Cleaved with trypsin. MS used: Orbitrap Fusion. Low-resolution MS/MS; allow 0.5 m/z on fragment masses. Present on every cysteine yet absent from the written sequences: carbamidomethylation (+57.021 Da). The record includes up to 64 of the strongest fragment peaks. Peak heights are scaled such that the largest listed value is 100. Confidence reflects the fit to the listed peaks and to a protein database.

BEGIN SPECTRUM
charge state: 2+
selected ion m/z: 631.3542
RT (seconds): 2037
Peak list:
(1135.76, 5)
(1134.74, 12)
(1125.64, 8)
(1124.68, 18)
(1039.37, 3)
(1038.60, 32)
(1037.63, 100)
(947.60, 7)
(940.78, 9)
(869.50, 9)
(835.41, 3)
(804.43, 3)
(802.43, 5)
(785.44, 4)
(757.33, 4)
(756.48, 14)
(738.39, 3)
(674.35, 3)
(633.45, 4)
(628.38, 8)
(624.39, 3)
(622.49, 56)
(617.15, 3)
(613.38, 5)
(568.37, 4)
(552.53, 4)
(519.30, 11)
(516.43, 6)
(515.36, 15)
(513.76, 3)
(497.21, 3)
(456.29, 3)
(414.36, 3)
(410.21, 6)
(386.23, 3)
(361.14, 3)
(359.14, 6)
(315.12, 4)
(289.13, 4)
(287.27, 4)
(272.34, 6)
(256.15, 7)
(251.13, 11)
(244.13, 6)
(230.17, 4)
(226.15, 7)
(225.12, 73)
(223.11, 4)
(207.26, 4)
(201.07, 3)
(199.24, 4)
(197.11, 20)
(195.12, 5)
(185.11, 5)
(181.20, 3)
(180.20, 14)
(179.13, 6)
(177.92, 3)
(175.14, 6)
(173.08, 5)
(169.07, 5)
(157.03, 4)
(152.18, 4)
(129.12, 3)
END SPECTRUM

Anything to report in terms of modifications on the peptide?
No, nothing to report.

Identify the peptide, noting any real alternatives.
HSPALQLGVSPR (0.99)

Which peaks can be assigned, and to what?
157.03 (y1-H2O), 175.14 (y1), 197.11 (a2), 207.26 (b2-H2O), 225.12 (b2), 272.34 (y2), 359.14 (y3), 497.21 (y5-H2O), 515.36 (y5), 516.43 (y5 13C), 519.30 (y10++), 622.49 (precursor-H2O++), 628.38 (y6), 738.39 (y7-H2O), 756.48 (y7), 757.33 (y7 13C), 804.43 (b8), 869.50 (y8), 1037.63 (y10), 1038.60 (y10 13C), 1124.68 (y11), 1125.64 (y11 13C)